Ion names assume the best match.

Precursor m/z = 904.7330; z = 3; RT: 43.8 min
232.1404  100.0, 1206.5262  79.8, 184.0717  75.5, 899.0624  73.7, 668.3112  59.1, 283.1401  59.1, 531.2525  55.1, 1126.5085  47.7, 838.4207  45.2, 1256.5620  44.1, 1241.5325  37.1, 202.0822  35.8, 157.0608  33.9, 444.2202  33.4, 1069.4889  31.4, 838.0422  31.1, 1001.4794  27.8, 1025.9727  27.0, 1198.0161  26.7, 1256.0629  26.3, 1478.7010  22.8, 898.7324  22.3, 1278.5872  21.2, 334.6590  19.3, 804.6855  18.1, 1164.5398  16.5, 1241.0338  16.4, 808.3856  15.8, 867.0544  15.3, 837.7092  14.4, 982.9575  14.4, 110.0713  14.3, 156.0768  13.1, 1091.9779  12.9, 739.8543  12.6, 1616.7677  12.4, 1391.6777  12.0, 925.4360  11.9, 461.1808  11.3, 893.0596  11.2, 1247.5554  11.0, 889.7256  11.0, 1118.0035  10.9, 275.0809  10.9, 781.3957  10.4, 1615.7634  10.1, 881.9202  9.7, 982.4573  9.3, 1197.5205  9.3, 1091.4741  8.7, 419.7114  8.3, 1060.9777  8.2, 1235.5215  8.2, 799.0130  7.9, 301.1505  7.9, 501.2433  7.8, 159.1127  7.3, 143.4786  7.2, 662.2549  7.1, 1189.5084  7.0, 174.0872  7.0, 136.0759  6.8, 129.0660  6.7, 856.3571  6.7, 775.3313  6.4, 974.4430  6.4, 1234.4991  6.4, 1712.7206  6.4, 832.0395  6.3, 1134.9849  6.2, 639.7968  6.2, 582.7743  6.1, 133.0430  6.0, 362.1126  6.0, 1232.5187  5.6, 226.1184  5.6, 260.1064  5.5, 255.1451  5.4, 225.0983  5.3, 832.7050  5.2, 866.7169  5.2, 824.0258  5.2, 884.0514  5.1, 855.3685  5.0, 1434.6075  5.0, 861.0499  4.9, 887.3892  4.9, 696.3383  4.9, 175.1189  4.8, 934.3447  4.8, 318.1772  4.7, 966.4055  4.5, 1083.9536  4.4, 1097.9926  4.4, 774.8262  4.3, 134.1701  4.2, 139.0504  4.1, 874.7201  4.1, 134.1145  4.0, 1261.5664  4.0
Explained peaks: y1 175.1189 | y2 232.1404 | y3²⁺ 174.0872 | y4 444.2202 | y5 531.2525 | y6 668.3112 | y6²⁺ 334.6590 | y7 781.3957 | y8 838.4207 | y8²⁺ 419.7114 | y9 1001.4794 | y9²⁺ 501.2433 | y10 1164.5398 | y10²⁺ 582.7743 | y11 1278.5872 | y11²⁺ 639.7968 | y12 1391.6777 | y12²⁺ 696.3383 | y13 1478.7010 | y13²⁺ 739.8543 | y14 1615.7634 | y14²⁺ 808.3856 | y15²⁺ 881.9202 | y16²⁺ 925.4360 | y17²⁺ 982.4573 | y18²⁺ 1025.9727 | y19²⁺ 1069.4889 | y20²⁺ 1126.5085 | y21²⁺ 1206.5262 | y21³⁺ 804.6855 | y22²⁺ 1256.0629 | y22³⁺ 837.7092 | y23³⁺ 866.7169 | b2 202.0822 | b3 301.1505 | b4 461.1808 | b6 662.2549 | b11 1234.4991 | b13 1434.6075 | b14²⁺ 774.8262 | b15²⁺ 856.3571 | b17²⁺ 966.4055 | b19²⁺ 1091.4741 | b20²⁺ 1134.9849 | b22²⁺ 1241.0338 | y11-NH3 1261.5664 | y19-NH3²⁺ 1060.9777 | y20-NH3²⁺ 1118.0035 | y21-H2O²⁺ 1197.5205 | y21-NH3²⁺ 1198.0161 | y22-NH3²⁺ 1247.5554 | b2-H2O 184.0717 | b3-H2O 283.1401 | b22-NH3²⁺ 1232.5187 | precursor-H2O³⁺ 898.7324 | precursor-NH3³⁺ 899.0624 | int. HS 225.0983 | int. VC(cam) 260.1064 | int. C(cam)N 275.0809 | int. C(cam)NS 362.1126 | immonium H 110.0713 | immonium C(cam) 133.0430 | immonium Y 136.0759 | b14²⁺ isotope 775.3313 | y22³⁺ isotope 838.0422 | y23³⁺ isotope 867.0544 | y17²⁺ isotope 982.9575 | b19²⁺ isotope 1091.9779 | b22²⁺ isotope 1241.5325 | y22²⁺ isotope 1256.5620 | y14 isotope 1616.7677
Call: (cam)-GSVC(cam)NSSNSFHSLNYYGIHSPDGR
Estimated confidence: favoured, 65%
Competing matches: n/a
Neutral mass: 2711.177 Da

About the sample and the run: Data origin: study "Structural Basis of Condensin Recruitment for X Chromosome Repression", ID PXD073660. This sample is of Caenorhabditis elegans origin. Recorded for this sample: treatment: BS3 cross-linking; dose: 0.5 mM BS3; extract: in-gel trypsin digest of cross-linked bands. The enzyme used for digestion was trypsin. Instrument = Orbitrap Ascend.